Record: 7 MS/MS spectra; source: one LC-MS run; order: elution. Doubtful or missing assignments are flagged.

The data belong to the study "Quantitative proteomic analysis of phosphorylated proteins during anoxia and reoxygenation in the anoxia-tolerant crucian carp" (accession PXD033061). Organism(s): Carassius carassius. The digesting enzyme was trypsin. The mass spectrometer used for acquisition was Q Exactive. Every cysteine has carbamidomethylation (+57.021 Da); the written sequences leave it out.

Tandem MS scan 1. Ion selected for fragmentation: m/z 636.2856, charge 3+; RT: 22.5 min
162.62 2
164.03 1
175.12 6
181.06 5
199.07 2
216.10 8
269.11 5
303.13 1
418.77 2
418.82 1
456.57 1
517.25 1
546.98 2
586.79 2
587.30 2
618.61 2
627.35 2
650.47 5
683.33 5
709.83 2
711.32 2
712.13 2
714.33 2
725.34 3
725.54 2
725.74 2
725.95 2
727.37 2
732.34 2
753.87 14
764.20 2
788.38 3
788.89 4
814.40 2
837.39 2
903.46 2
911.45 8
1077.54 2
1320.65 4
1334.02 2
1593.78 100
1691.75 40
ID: SQSWSRPS[Phospho]PSSSSYKR, fairly confident, 95%
Modified residues: phosphorylation on S8; From protein: Neurofilament medium polypeptide-like (LOC113064186, A0A6P6M1L2)
Labelled peaks:
  175.12 y1
  727.37 y6
  814.40 y7
  911.45 y8
  709.83 y12^2+
  1691.75 y14
  216.10 b2
  303.13 b3
  732.34 b6
  1077.54 y10-98
  1320.65 y12-98
  753.87 y13-98^2+
  1593.78 y14-98
  837.39 y14-18^2+
  199.07 b2-17
  714.33 b6-18
  517.25 int SWSR

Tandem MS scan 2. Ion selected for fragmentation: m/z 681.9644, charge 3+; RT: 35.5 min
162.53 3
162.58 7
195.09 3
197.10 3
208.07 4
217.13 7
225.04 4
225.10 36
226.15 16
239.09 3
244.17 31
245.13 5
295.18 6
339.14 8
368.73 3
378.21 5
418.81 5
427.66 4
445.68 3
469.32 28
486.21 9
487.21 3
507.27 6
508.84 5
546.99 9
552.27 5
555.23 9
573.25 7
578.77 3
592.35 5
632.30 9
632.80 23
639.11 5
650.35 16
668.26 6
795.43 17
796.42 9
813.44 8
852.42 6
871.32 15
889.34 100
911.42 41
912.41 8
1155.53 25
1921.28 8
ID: SHNFSSNDPFSSTS[Phospho]PKPK, leaning, 65%; else SHNFSSNDPFSS[Phospho]TSPKPK, doubtful, 10%; else SHNFSSNDPFSST[Phospho]SPKPK, doubtful, 5%; else SHNFSSNDPFS[Phospho]STSPKPK, doubtful, 5%
From protein: Epidermal growth factor receptor substrate 15-like 1 isoform X1 (LOC113064836, A0A6P6M5S7)
Labelled peaks, taking the likeliest candidate:
  244.17 y2
  469.32 y4
  911.42 y8
  1155.53 y10
  225.10 b2
  339.14 b3
  486.21 b4
  573.25 b5
  889.34 b8
  226.15 y2-18
  813.44 y8-98
  555.23 b5-18
  871.32 b8-18
  197.10 a2
  217.13 int PF-28
  245.13 int PF

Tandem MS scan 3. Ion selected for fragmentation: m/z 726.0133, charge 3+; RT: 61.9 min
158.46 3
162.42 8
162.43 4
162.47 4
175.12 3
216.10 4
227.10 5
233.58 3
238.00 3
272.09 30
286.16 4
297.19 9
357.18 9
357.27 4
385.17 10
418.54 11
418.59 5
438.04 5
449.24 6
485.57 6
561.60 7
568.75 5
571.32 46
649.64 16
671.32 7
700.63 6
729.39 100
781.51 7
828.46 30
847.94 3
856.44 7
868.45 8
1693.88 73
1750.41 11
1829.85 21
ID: S[Phospho]DSLPAKPEQSQVSAPLEGR, tentative, 55%; else SDS[Phospho]LPAKPEQSQVSAPLEGR, doubtful, 25%; else SDSLPAKPEQS[Phospho]QVSAPLEGR, doubtful, 5%
From protein: Uncharacterized protein rab11fip5b isoform X1 (rab11fip5b, A0A6P6QT71)
Labelled peaks, taking the likeliest candidate:
  175.12 y1
  571.32 y5
  286.16 y5^2+
  729.39 y7
  828.46 y8
  1693.88 y16
  272.09 b3-98
  385.17 b4-98
  216.10 int QS
  227.10 int PE
  297.19 int PAK

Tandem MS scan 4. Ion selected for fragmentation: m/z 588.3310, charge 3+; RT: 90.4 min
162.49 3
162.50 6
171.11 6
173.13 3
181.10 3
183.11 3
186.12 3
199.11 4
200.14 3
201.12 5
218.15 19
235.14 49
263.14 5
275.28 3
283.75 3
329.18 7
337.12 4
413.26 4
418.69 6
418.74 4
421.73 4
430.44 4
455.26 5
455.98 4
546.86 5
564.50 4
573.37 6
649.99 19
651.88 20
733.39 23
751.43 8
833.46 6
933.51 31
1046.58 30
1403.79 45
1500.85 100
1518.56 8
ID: YVPTAGKLTVCILEAK, confident, 99%
Modified residues: only the fixed ones
Labelled peaks:
  218.15 y2
  573.37 y5
  733.39 y6
  933.51 y8
  1046.58 y9
  651.88 y12^2+
  1403.79 y13
  1500.85 y14
  263.14 b2
  200.14 y2-18
  201.12 y2-17
  329.18 y3-18
  235.14 a2
  171.11 int PT-28
  181.10 int PT-18
  186.12 int GK
  199.11 int PT
  455.26 int PTAGK

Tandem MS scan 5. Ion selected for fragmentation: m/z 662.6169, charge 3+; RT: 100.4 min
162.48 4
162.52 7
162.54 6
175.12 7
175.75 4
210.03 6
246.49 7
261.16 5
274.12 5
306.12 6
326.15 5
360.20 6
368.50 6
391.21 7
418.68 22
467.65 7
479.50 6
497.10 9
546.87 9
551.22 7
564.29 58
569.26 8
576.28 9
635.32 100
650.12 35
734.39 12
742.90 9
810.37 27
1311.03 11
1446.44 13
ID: QYSQTS[Phospho]FDQSVAGFGQR, doubtful, 25%; else QYSQTSFDQS[Phospho]VAGFGQR, doubtful, 25%; else QYS[Phospho]QTSFDQSVAGFGQR, doubtful, 20%; else QYSQT[Phospho]SFDQSVAGFGQR, doubtful, 15%
From protein: Synaptoporin-like isoform X1 (LOC113095539, A0A6P6P748)
Labelled peaks, taking the likeliest candidate:
  175.12 y1
  360.20 y3
  564.29 y5
  635.32 y6
  734.39 y7
  274.12 b2-18

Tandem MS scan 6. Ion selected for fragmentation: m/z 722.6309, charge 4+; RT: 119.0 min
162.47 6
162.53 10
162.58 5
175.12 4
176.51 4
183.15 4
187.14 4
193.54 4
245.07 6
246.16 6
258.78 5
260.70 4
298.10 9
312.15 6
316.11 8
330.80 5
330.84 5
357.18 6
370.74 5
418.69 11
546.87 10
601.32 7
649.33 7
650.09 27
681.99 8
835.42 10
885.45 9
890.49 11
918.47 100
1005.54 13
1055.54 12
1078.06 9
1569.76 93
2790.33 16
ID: SGIPVDHSLVITVGNELTHPSEAPYVR, tentative, 60%
Labelled peaks:
  175.12 y1
  918.47 y8
  1055.54 y9
  1569.76 y14
  885.45 y16^2+
  1005.54 b10
  601.32 b12-18^2+
  312.15 int PVD
  649.33 int PVDHSL

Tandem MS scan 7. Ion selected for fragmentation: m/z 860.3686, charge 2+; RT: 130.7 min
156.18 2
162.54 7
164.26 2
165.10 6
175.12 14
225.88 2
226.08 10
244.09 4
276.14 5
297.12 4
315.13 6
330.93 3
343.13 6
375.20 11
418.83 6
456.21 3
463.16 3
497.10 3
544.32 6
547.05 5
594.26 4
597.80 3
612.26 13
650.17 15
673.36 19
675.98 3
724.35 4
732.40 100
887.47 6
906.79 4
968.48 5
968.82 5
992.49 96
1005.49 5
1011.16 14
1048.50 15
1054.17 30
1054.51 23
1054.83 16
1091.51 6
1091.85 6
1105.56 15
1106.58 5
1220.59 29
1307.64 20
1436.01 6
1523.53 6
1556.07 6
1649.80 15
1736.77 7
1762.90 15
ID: SSS[Phospho]ASDIMEPFIAER, leaning, 75%; else S[Phospho]SSASDIMEPFIAER, doubtful, 15%; else SS[Phospho]SASDIMEPFIAER, doubtful, 10%
Labelled peaks, taking the likeliest candidate:
  175.12 y1
  375.20 y3
  732.40 y6
  992.49 y8
  1105.56 y9
  1220.59 y10
  1307.64 y11
  724.35 y13-98^2+
  244.09 b3-98
  315.13 b4-98